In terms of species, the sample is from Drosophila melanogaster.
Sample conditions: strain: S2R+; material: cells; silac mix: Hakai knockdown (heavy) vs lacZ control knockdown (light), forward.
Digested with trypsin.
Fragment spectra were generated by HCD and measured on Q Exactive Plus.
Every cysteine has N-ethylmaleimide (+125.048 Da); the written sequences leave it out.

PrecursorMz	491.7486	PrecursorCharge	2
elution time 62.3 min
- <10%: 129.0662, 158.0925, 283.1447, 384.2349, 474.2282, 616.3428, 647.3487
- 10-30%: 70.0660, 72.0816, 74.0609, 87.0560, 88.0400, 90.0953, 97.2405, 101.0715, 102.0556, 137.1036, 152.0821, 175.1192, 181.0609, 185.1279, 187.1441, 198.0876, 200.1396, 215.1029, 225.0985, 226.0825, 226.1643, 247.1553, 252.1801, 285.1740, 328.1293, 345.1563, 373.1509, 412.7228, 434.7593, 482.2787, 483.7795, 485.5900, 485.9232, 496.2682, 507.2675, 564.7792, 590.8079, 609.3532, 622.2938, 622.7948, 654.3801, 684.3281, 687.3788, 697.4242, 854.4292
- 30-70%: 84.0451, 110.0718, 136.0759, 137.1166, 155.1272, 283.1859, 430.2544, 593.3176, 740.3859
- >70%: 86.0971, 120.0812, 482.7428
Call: QNFYFGAK[Label:13C(6)15N(2)], 99%
Mods: a heavy SILAC label on K8
Monoisotopic mass: 981.4800 Da
Mass error: +2.7 ppm
Explained intensity: 46%
Cleavages seen: 7 of 7
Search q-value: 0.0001
Source protein: Proline dehydrogenase 1, mitochondrial (slgA, Q04499)
Residues: 501-508
Organism: Drosophila melanogaster
Observed mass: 981.483 Da
Assigned peaks: 84.0451 = immonium Q-NH3; 87.0560 = immonium N; 101.0715 = a1+; 120.0812 = immonium F; 129.0662 = int GA; 136.0759 = immonium Y; 137.1166 = y1-H2O+; 155.1272 = y1+; 225.0985 = b2-H2O+; 226.0825 = b2-NH3+; 226.1643 = y2+; 283.1859 = y3+; 373.1509 = b3-NH3+; 430.2544 = y4+; 482.7428 = p-H2O++; 593.3176 = y5+; 740.3859 = y6+; 854.4292 = y7+